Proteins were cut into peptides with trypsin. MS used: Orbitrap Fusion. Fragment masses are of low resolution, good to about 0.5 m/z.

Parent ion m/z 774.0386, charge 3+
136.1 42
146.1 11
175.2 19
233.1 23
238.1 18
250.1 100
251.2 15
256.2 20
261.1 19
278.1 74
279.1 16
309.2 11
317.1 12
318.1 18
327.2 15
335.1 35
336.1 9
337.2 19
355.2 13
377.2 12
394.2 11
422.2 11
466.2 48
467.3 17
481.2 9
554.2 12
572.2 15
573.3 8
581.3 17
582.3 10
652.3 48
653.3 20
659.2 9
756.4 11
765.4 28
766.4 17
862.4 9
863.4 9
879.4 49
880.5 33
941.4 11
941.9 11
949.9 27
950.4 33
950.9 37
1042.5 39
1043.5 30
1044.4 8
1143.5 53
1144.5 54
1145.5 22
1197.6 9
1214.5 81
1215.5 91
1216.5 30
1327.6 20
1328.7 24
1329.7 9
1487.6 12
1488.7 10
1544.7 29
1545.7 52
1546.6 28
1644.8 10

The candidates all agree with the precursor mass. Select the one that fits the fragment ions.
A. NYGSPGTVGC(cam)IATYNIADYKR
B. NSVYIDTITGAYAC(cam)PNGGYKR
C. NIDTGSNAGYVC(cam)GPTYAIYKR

The peptide is NYGSPGTVGC(cam)IATYNIADYKR (A). Matches among the b and y ions: 18 for A, 2 for B and 3 for C.

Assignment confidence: 99%
Interpreted peaks:
136.1 Imm-Y
175.2 y1
250.1 a2
261.1 b2-NH3
278.1 b2
317.1 b3-H2O
318.1 b3-NH3
335.1 b3
422.2 b4
466.2 y3
467.3 y3 iso1
554.2 b11²⁺
572.2 y9²⁺
581.3 y4
652.3 y5
653.3 y5 iso1
659.2 b7-H2O
765.4 y6
766.4 y6 iso1
879.4 y7
880.5 y7 iso1
950.4 y17²⁺
1042.5 y8
1043.5 y8 iso1
1143.5 y9
1197.6 y10-NH3
1214.5 y10
1327.6 y11
1487.6 y12
1488.7 y12 iso1
1544.7 y13